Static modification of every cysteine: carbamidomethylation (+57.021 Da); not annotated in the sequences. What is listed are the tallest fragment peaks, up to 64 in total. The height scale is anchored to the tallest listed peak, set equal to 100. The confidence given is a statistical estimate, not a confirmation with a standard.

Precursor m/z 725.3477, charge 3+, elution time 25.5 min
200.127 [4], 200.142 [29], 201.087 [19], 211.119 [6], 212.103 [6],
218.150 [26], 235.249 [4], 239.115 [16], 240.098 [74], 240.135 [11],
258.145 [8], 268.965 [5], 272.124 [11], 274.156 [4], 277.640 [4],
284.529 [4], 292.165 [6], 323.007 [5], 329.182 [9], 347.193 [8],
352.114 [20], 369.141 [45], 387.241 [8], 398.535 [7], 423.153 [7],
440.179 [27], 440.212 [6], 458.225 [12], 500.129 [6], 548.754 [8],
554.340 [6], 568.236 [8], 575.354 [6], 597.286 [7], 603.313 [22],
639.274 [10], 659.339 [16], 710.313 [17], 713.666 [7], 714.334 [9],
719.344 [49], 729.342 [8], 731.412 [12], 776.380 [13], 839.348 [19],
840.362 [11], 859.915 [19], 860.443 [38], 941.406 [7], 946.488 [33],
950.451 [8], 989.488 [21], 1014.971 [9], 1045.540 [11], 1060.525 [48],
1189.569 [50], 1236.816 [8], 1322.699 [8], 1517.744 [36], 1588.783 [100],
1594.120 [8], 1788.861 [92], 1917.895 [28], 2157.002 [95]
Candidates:
#1 QQEAEAAEKEAEEKQQEAK (0.99)
PTMs: none
Monoisotopic mass: 2173.0135 Da
Precursor error: +3.6 ppm
Cleavages seen: 13 of 18
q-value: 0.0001
Protein match: P83100 family protein (TPHV1_40016, A0A0B7GVL0)
Peak assignments: 218.150: y2; 347.193: y3; 603.313: y5; 731.412: y6; 860.443: y7; 989.488: y8; 1060.525: y9; 1189.569: y10; 659.339: y11²⁺; 1517.744: y13; 1588.783: y14; 1788.861: y16; 1917.895: y17; 329.182: y3-H2O; 458.225: y4-NH3; 950.451: y17-H2O²⁺; 1014.971: y18-NH3²⁺; 239.115: b2-H2O; 240.098: b2-NH3; 369.141: b3-NH3; 440.179: b4-NH3; 568.236: b5-H2O; 639.274: b6-H2O; 710.313: b7-H2O; 839.348: b8-H2O; 548.754: b10-H2O²⁺; 719.344: prec-H2O³⁺; 201.087: EA internal; 240.135: EK-H2O internal; 258.145: EK internal; 272.124: AEA internal

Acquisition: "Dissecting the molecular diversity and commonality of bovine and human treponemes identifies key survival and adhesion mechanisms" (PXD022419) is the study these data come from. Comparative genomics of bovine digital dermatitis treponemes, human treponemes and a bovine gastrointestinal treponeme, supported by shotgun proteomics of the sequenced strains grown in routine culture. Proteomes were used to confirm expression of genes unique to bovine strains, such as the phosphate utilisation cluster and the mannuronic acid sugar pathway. Experimental condition: organism: Treponema phagedenis; material: cell pellet. The digest was prepared with trypsin. Note that the instrument was Q Exactive.